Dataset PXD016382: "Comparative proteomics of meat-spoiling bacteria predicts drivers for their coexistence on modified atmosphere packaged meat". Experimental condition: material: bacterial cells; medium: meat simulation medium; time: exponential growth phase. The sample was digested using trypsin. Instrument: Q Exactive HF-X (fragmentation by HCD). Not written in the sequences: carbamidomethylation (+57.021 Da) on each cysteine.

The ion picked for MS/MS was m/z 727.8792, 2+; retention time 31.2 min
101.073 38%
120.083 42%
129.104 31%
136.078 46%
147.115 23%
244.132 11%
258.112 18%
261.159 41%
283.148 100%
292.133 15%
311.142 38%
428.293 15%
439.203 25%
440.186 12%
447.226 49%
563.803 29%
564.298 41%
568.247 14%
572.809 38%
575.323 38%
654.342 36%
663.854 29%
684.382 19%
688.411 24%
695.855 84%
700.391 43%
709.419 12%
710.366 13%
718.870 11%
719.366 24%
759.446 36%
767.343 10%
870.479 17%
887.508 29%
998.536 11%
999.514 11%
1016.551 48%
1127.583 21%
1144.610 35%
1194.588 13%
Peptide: FYQEQALKGENK - 99%
PTMs: none; Theoretical neutral mass: 1453.7201 Da; Precursor mass error: +16.3 ppm; Cleavages seen: 10 of 11; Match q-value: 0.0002; Organism: Carnobacterium maltaromaticum; Precursor neutral mass: 1453.744 Da; Order taken from the database: G9-E10
Identified fragments: 147.12 = y1 +K; 261.16 = y2 +N; 447.23 = y4 +GE; 575.32 = y5 +K; 688.41 = y6 +L; 759.45 = y7 +A; 887.51 = y8 +Q; 1016.55 = y9 +E; 1144.61 = y10 +Q; 572.81 = y10^2+; 654.34 = y11^2+ +Y; 311.14 = b2 +FY; 439.20 = b3 +Q; 568.25 = b4 +E; 767.34 = b6 +QA; 1194.59 = b10; 129.10 = y1-H2O; 244.13 = y2-NH3; 870.48 = y8-NH3; 998.54 = y9-H2O; 1127.58 = y10-NH3; 563.80 = y10-H2O^2+; 564.30 = y10-NH3^2+; 283.15 = a2; 718.87 = p-H2O^2+; 719.37 = p-NH3^2+; 258.11 = int. QE; 292.13 = int. YQ; 101.07 = immonium Q; 120.08 = immonium F; 136.08 = immonium Y